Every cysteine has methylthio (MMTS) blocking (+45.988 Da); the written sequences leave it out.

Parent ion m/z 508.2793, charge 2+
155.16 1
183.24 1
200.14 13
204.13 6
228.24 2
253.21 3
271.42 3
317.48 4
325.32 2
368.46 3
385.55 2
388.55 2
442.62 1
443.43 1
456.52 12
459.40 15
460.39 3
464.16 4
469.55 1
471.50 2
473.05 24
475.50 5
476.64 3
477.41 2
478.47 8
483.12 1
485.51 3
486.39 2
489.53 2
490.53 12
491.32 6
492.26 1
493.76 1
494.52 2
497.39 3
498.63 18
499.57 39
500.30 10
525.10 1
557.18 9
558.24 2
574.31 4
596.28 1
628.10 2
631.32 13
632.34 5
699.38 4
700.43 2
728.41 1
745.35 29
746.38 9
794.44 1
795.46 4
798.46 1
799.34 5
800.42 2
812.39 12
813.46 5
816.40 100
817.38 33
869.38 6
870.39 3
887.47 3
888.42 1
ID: AKANGDAALGK
Chance of being right: 0.99
Other possibilities: none
PTMs: none | Molecular formula: C42H74N14O15 | Theoretical neutral mass: 1014.5458 Da | Mass error: -1.7 ppm | Explained intensity: 72% | Bond coverage: 9 of 10 | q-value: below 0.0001 | Protein: Fructose-bisphosphate aldolase (BEMITA_LOCUS3829, A0A9P0A1T8) | Location: 332-342 | Observed mass: 1014.544 Da | Order not shown by the fragments: none
Peak identities:
204.13: y2 +GK
459.40: y5 +AAL
574.31: y6 +D
631.32: y7 +G
745.35: y8 +N
816.40: y9 +A
473.05: y10++ +K
200.14: b2 +AK
557.18: b6
699.38: b8 +AA
812.39: b9 +L
869.38: b10 +G
799.34: y9-NH3
253.21: b3-H2O
795.46: b9-NH3
499.57: p-H2O++
460.39: y5 M+1
558.24: b6 M+1
632.34: y7 M+1
700.43: b8 M+1
746.38: y8 M+1
800.42: y9-NH3 M+1
813.46: b9 M+1
817.38: y9 M+1
870.39: b10 M+1

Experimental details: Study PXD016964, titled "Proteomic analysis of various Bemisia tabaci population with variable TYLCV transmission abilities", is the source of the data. The sample is from Bemisia tabaci. The sample: material: whole adult insects; medium: cotton seedlings. Cleaved with trypsin. Mass spectrometer used: LTQ Orbitrap Velos. The fragment scans are low resolution (about ±0.5 m/z).